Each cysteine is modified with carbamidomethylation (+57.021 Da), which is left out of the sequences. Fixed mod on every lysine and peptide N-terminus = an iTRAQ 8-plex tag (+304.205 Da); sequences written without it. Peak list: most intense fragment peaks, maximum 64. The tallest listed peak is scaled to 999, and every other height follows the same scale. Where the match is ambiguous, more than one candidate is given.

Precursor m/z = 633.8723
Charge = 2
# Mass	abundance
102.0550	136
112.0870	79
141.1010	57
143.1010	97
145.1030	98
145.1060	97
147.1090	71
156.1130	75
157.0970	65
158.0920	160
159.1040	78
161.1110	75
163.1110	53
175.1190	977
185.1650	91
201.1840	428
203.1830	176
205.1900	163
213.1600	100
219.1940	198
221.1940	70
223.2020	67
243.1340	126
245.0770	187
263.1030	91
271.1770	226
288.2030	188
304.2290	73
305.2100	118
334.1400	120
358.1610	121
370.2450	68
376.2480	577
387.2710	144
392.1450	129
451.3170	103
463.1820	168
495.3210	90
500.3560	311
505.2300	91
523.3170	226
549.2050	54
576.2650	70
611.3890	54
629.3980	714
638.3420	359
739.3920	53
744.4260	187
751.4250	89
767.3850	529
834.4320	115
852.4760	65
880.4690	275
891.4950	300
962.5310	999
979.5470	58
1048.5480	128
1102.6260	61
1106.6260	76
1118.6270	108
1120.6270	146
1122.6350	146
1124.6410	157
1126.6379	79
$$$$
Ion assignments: 175.1190 is y1 | 288.2030 is y2 | 387.2710 is y3 | 500.3560 is y4 | 629.3980 is y5 | 744.4260 is y6 | 891.4950 is y7 | 376.2480 is b1 | 523.3170 is b2 | 638.3420 is b3 | 767.3850 is b4 | 880.4690 is b5 | 979.5470 is b6 | 158.0920 is y1-NH3 | 271.1770 is y2-NH3 | 370.2450 is y3-NH3 | 611.3890 is y5-H2O | 495.3210 is a2 | 739.3920 is a4 | 852.4760 is a5 | 185.1650 is internal LV-CO | 213.1600 is internal LV | 243.1340 is internal EL | 245.0770 is internal DE | 263.1030 is internal FD | 358.1610 is internal DEL | 392.1450 is internal FDE | 505.2300 is internal FDEL | 102.0550 is E immonium | 112.0870 is R-NH3 immonium | 305.2100 is whole tag
Proposed peptide: AFDELVLR
Estimated probability: 99%
Modified residues: only the fixed ones
Molecular formula: C51[13C]7H95N14[15N]O16
Error: +1.1 ppm
Explained intensity: 60%
Residues whose order the peaks leave open: none

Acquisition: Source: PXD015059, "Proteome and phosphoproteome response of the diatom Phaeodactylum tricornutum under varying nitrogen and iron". Sample: Phaeodactylum tricornutum. Recorded for this sample: material: cells. Enzyme used for proteolysis: trypsin. The instrument in this experiment was LTQ Orbitrap Velos.